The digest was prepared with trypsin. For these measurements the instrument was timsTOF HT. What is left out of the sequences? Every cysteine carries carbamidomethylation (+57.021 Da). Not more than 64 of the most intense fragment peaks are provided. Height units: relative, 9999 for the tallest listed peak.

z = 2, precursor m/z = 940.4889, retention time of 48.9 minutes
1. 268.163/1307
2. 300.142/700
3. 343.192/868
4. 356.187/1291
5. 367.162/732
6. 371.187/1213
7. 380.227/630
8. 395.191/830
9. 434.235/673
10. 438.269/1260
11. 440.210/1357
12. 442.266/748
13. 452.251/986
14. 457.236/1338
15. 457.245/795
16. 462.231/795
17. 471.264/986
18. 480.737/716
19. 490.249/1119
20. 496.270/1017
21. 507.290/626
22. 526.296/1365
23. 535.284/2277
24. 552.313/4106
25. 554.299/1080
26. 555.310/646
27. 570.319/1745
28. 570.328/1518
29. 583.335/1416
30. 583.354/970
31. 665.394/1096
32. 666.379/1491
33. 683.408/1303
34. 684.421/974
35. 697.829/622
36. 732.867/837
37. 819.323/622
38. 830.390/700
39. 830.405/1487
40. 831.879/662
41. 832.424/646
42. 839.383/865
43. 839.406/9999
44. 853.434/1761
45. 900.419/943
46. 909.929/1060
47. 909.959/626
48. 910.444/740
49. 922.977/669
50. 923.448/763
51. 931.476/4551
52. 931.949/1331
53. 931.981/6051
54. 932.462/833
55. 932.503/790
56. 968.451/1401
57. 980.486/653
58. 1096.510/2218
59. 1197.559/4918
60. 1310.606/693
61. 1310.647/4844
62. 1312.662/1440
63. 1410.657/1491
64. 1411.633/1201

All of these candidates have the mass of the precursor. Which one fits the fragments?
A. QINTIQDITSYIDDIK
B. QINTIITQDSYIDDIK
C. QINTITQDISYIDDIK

QINTIITQDSYIDDIK, choice B. Matching the b and y ions to the spectrum gives 6 for A, 10 for B and 6 for C.

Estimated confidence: 0.99
Peaks accounted for: 490.249 (y4) | 853.434 (y7) | 968.451 (y8) | 1096.510 (y9) | 1197.559 (y10) | 1310.647 (y11) | 356.187 (b3) | 457.236 (b4) | 570.328 (b5) | 683.408 (b6) | 440.210 (b4-NH3) | 552.313 (b5-H2O) | 665.394 (b6-H2O) | 666.379 (b6-NH3) | 931.476 (p-H2O++) | 931.981 (p-NH3++) | 442.266 (int. INTI)